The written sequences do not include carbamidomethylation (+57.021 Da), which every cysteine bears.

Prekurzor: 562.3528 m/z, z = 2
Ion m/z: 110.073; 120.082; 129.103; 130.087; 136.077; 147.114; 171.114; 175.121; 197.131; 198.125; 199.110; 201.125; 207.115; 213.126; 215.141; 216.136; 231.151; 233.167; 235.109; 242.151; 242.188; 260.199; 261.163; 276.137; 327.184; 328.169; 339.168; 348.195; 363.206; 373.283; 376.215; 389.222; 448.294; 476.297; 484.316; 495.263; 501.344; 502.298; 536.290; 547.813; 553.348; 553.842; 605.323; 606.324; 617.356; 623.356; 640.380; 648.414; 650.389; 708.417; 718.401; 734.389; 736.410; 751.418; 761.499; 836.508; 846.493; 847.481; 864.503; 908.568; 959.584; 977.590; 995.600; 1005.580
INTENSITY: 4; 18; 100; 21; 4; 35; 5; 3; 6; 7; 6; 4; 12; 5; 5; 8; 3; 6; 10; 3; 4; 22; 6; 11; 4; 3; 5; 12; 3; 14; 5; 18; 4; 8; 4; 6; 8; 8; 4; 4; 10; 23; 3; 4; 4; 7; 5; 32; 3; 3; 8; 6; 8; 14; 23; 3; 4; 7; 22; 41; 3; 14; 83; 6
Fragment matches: [(147.114, "y1 +K"), (260.199, "y2 +L"), (373.283, "y3 +L"), (501.344, "y4 +Q"), (648.414, "y5 +F"), (761.499, "y6 +L"), (908.568, "y7 +F"), (995.600, "y8 +S"), (216.136, "b2 +KS"), (363.206, "b3 +F"), (623.356, "b5 +LF"), (751.418, "b6 +Q"), (376.215, "b6^2"), (864.503, "b7 +L"), (977.590, "b8 +L"), (129.103, "y1-H2O"), (130.087, "y1-NH3"), (242.188, "y2-H2O"), (484.316, "y4-NH3"), (198.125, "b2-H2O"), (199.110, "b2-NH3"), (734.389, "b6-NH3"), (846.493, "b7-H2O"), (847.481, "b7-NH3"), (959.584, "b8-H2O"), (836.508, "a7"), (553.348, "precursor-H2O^2"), (553.842, "precursor-NH3^2"), (207.115, "internal-SF-CO"), (233.167, "internal-FL-CO"), (235.109, "internal-SF"), (242.151, "internal-QL"), (261.163, "internal-FL"), (276.137, "internal-FQ"), (348.195, "internal-SFL"), (389.222, "internal-LFQ"), (495.263, "internal-SFLF"), (536.290, "internal-FLFQ"), (120.082, "F immonium")]
Leading candidate: KSFLFQLLK
Posterior probability: 99%
Intensity explained: 84%
Backbone bonds with an ion: 8 of 8
Species: Homo sapiens
Measured neutral mass: 1122.691 Da

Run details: The sample was sourced from Homo sapiens. Precursor fragmentation: HCD.